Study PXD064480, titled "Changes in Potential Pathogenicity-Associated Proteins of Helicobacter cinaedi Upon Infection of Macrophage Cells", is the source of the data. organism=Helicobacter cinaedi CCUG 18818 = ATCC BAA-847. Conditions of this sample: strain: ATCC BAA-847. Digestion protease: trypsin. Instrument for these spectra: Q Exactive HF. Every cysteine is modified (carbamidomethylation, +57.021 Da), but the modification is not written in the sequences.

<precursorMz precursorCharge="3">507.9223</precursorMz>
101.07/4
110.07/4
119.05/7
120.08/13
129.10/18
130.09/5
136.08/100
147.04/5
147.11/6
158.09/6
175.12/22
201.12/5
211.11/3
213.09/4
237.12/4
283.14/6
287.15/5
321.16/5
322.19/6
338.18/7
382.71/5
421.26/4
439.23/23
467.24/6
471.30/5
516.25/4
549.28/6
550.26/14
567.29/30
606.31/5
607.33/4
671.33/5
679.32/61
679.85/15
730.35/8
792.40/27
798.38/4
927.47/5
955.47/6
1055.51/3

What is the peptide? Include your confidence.
1. YFRPDLYQTYR (confidence 0.99)

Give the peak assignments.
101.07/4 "imm. Q"
110.07/4 "n/a"
119.05/7 "n/a"
120.08/13 "imm. F"
129.10/18 "n/a"
130.09/5 "n/a"
136.08/100 "imm. Y"
147.04/5 "n/a"
147.11/6 "n/a"
158.09/6 "y1-NH3"
175.12/22 "y1"
201.12/5 "n/a"
211.11/3 "n/a"
213.09/4 "int PD"
237.12/4 "n/a"
283.14/6 "a2"
287.15/5 "n/a"
321.16/5 "y2-NH3"
322.19/6 "n/a"
338.18/7 "y2"
382.71/5 "n/a"
421.26/4 "n/a"
439.23/23 "y3"
467.24/6 "b3"
471.30/5 "n/a"
516.25/4 "int FRPD"
549.28/6 "y4-H2O"
550.26/14 "y4-NH3"
567.29/30 "y4"
606.31/5 "y9²⁺"
607.33/4 "n/a"
671.33/5 "y10-NH3²⁺"
679.32/61 "b5"
679.85/15 "y10²⁺"
730.35/8 "y5"
792.40/27 "b6"
798.38/4 "n/a"
927.47/5 "a7"
955.47/6 "b7"
1055.51/3 "y8"

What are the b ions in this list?
b3, b5, b6 and b7.

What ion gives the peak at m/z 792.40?
The peak at m/z 792.40 is assigned to b6, which represents the first 6 residues (YFRPDL), charge 1+.